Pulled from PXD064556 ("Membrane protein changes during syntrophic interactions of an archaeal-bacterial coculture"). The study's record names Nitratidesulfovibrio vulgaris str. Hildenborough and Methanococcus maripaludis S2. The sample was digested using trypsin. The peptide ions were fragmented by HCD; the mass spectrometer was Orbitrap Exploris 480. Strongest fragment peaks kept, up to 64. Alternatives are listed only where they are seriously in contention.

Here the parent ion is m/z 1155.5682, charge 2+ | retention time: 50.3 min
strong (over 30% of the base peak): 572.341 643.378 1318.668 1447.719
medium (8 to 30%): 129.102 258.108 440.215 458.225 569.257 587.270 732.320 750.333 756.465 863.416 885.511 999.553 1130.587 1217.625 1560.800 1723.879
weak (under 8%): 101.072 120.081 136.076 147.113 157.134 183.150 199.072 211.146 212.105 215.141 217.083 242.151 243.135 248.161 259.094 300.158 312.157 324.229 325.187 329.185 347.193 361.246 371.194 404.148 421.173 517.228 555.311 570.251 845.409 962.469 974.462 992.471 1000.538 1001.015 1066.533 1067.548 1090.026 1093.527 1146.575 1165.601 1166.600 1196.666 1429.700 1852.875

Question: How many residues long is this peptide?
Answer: Length: 20 residues.

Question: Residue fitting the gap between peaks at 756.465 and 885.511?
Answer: That is a gap of 129.046, so it matches glutamate (E) (residue mass 129.043).

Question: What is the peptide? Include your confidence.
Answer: ESLQEYLETSMNEIAPNLTK
Estimated probability: 99%
Not ruled out: none

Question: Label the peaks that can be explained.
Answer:
m/z 101.072: immonium Q
m/z 129.102: y1-H2O
m/z 136.076: immonium Y
m/z 147.113: y1
m/z 199.072: b2-H2O
m/z 212.105: int PN
m/z 215.141: int LT
m/z 217.083: b2
m/z 242.151: int LQ
m/z 243.135: int LE
m/z 248.161: y2
m/z 258.108: int QE
m/z 312.157: b3-H2O
m/z 325.187: int PNL
m/z 329.185: int SLQ
m/z 361.246: y3
m/z 371.194: int LQE
m/z 421.173: int QEY
m/z 440.215: b4-H2O
m/z 458.225: b4
m/z 555.311: y5-NH3
m/z 569.257: b5-H2O
m/z 570.251: b5-NH3
m/z 572.341: y5
m/z 587.270: b5
m/z 643.378: y6
m/z 732.320: b6-H2O
m/z 750.333: b6
m/z 756.465: y7
m/z 845.409: b7-H2O
m/z 863.416: b7
m/z 885.511: y8
m/z 974.462: b8-H2O
m/z 992.471: b8
m/z 999.553: y9
m/z 1130.587: y10
m/z 1146.575: precursor-H2O^2
m/z 1217.625: y11
m/z 1318.668: y12
m/z 1429.700: y13-H2O
m/z 1447.719: y13
m/z 1560.800: y14
m/z 1723.879: y15